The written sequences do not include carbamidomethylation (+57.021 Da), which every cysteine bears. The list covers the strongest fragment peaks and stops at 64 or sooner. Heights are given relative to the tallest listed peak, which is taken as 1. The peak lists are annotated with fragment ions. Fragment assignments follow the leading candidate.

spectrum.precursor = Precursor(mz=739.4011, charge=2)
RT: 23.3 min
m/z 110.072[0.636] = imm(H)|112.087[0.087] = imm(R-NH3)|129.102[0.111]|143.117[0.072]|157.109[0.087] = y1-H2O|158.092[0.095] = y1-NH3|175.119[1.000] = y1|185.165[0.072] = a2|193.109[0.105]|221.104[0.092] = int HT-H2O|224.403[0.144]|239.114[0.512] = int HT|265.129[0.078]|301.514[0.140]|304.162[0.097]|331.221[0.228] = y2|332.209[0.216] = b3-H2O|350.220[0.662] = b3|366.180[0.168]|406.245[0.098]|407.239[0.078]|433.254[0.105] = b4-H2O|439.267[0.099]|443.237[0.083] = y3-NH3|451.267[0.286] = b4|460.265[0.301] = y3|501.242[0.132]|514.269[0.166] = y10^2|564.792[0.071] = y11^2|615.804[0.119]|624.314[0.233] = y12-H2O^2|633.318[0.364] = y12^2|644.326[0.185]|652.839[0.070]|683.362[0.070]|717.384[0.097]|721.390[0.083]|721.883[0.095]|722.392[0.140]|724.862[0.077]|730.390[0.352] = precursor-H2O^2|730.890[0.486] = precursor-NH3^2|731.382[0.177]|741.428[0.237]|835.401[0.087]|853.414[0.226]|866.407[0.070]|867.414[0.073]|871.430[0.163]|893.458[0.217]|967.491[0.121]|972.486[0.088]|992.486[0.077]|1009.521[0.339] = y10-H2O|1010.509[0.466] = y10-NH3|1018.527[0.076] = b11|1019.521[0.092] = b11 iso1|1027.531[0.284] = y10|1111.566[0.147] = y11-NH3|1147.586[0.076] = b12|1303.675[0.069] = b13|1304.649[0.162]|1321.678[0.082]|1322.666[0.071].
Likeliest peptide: LVHTPLAGGGDERR
Reliability: strong, 90%
Formula: C62H104N22O20
Calculated monoisotopic mass: 1476.7797 Da
Mass error: +5.4 ppm
Bonds covered: 6 of 13
Order not fixed by the main ion series: L1-V2, P5-D11

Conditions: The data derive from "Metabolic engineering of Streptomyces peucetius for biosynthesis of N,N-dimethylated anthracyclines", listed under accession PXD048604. The specimen is from Streptomyces peucetius subsp. caesius. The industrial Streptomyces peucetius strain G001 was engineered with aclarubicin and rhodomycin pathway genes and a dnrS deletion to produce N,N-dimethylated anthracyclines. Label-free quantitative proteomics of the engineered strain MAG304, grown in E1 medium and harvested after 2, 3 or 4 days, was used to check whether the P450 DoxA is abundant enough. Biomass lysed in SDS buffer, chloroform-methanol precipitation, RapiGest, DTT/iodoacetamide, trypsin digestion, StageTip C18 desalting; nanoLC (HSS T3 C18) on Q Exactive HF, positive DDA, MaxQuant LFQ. The digest was prepared with trypsin. The instrument was Q Exactive HF, and the fragmentation method was HCD.